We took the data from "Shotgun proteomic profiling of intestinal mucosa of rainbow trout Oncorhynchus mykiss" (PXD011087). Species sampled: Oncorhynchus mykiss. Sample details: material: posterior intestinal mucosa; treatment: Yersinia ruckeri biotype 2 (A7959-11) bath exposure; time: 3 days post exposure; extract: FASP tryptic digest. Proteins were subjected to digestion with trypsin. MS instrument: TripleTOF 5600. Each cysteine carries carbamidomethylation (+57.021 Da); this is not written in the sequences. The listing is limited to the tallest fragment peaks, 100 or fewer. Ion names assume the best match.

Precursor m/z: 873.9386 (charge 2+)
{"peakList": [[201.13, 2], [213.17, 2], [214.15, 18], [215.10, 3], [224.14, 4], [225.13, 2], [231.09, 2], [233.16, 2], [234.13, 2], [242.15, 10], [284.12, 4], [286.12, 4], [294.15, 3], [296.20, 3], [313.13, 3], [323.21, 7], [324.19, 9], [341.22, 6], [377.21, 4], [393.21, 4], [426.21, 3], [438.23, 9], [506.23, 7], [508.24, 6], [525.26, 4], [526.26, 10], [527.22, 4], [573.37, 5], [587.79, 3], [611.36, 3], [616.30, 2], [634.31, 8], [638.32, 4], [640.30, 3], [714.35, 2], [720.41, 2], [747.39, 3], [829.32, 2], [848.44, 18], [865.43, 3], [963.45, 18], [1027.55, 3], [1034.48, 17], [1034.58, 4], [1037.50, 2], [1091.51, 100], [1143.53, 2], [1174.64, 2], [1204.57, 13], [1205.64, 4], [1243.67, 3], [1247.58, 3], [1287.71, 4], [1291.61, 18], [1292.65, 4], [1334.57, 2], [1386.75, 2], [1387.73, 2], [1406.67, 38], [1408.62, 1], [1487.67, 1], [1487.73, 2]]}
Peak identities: a2 214.15, b2-H2O 224.14, b2-NH3 225.13, b2 242.15, b3-H2O 323.21, b3-NH3 324.19, b3 341.22, b4-H2O 438.23, y4 506.23, b5-H2O 525.26, b5-NH3 526.26, y5-H2O 616.30, y5 634.31, y6 747.39, y7 848.44, prec-NH3^2 865.43, y8 963.45, y9 1034.48, y10 1091.51, y12 1291.61, y13 1406.67, y14-H2O 1487.73
Ranking:
1. QLVDSIGADTLQEMAR (99%)
PTMs: none
Intensity explained: 71%
Backbone bonds with an ion: 10 of 15
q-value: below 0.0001
Precursor neutral mass: 1745.863 Da
Residues the ladder does not order: Q1-L2, S5-I6, E13-R16